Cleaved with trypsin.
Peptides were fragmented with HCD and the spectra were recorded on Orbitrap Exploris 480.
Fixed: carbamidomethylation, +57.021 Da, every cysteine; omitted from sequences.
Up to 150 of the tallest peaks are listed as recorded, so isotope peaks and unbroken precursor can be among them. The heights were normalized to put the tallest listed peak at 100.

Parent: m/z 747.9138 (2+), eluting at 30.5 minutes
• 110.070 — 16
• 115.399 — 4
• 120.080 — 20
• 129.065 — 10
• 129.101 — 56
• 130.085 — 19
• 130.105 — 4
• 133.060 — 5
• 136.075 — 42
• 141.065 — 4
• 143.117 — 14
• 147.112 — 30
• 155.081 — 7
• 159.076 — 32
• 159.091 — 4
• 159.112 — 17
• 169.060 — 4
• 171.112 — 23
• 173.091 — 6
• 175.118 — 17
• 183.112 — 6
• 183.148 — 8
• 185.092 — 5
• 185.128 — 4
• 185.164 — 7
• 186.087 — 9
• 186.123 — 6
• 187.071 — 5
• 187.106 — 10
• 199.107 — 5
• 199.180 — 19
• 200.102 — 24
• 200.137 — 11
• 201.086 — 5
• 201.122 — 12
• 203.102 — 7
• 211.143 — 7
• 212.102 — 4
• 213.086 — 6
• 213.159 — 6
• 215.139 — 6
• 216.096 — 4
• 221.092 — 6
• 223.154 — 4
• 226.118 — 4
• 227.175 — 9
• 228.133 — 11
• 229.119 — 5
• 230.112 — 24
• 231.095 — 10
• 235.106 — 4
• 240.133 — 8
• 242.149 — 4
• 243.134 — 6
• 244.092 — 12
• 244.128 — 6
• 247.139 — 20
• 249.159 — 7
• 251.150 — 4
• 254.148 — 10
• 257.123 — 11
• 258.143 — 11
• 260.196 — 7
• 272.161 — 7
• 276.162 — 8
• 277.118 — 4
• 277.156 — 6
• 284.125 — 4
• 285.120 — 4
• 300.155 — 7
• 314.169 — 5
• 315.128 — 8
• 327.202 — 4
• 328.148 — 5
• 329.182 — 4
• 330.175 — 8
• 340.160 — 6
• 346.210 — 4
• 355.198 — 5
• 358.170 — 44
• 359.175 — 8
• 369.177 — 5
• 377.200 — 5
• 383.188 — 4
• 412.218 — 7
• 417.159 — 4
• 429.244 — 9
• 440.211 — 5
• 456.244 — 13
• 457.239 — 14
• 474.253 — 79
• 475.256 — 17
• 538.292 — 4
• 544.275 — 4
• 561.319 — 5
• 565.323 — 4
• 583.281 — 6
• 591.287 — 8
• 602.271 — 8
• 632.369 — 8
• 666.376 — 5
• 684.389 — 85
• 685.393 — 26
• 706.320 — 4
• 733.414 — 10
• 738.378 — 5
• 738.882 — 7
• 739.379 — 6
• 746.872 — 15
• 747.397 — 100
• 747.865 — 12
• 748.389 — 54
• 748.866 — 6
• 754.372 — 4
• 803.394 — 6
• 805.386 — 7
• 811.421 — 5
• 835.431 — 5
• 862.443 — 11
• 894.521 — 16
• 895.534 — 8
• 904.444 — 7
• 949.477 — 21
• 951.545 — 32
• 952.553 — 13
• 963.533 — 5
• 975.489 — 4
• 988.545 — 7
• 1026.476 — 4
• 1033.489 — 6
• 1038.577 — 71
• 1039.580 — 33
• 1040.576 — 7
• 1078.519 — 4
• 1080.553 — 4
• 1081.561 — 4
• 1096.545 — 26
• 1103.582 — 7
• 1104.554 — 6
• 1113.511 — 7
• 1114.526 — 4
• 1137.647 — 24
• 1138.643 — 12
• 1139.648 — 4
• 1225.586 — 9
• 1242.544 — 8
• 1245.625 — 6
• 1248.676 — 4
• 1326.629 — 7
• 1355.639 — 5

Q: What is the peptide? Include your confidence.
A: TGAQVSGPIPLPTEK (confident)

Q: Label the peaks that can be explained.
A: [(684.389, "y6"), (474.253, "y4"), (1038.577, "y10"), (129.101, "y1-H2O"), (358.170, "b4"), (1039.580, "y10 13C"), (951.545, "y9"), (159.076, "b2"), (147.112, "y1"), (685.393, "y6 13C"), (230.112, "b3"), (1137.647, "y11"), (130.085, "y1-NH3"), (475.256, "y4 13C"), (894.521, "y8"), (457.239, "b5"), (952.553, "y9 13C"), (456.244, "y4-H2O"), (1138.643, "y11 13C"), (258.143, "y2-H2O"), (257.123, "int GAQ"), (429.244, "a5"), (330.175, "a4"), (359.175, "b4 13C"), (1040.576, "y10 13C2"), (583.281, "b7-H2O"), (340.160, "b4-H2O"), (244.128, "int VSG"), (377.200, "y3"), (328.148, "int PTE"), (355.198, "int SGPI"), (440.211, "b5-NH3"), (811.421, "b9"), (666.376, "y6-H2O"), (226.118, "int VSG-H2O"), (130.105, "y1-H2O 13C"), (141.065, "b2-H2O"), (1139.648, "y11 13C2"), (212.102, "b3-H2O"), (1248.676, "y12-NH3")]

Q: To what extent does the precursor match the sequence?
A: The expected m/z is 747.9118, making the error +2.7 ppm.

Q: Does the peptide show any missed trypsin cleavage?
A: Missed sites: 0.

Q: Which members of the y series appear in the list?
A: y1, y3, y4, y6, y8, y9, y10 and y11.